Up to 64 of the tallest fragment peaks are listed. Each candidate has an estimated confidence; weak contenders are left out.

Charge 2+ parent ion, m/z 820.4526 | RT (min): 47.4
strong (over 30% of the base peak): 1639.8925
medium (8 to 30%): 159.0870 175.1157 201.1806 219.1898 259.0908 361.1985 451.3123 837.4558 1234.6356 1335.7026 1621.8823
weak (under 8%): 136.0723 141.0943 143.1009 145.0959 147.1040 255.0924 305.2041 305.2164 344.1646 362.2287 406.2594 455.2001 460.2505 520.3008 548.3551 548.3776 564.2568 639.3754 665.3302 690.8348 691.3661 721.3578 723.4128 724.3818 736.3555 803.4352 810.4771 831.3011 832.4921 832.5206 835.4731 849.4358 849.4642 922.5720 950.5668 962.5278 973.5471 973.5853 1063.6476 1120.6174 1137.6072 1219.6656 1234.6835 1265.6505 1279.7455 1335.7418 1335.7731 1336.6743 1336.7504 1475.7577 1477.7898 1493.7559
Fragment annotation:
| m/z | ion |
|---|---|
| 175.1157 | y_1 +R |
| 361.1985 | y_2 +W |
| 803.4352 | y_6 |
| 973.5471 | y_8 +GL |
| 1120.6174 | y_9 +F |
| 1234.6356 | y_10 +N |
| 406.2594 | b_1 +(itraq8)-T |
| 520.3008 | b_2 +N |
| 724.3818 | b_4 +FG |
| 950.5668 | b_6 +LL |
| 1063.6476 | b_7 +L |
| 1279.7455 | b_9 +SE |
| 639.3754 | a_3 |
| 922.5720 | a_6 |
Shortlist:
1. (itraq8)-TNFGLLLSEWR, probability 99%
Modified residues: an iTRAQ 8-plex tag on the N-terminus
Calculated mass: 1638.9036 Da
Cleavages seen: 9 of 10
From protein: GH18 domain-containing protein (Ahy_B01g055222, A0A445AVN1)
Position in protein: 478-488
Taxon: Arachis hypogaea
Measured neutral mass: 1638.891 Da

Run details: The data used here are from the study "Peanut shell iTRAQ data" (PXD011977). The sample comes from Arachis hypogaea. Recorded for this sample: run type: fraction series; material: shell; extract: high-pH reversed-phase peptide fraction; itraq channels: mixed treatment conditions. Peptides were generated by digestion with trypsin. Instrument: TripleTOF 5600.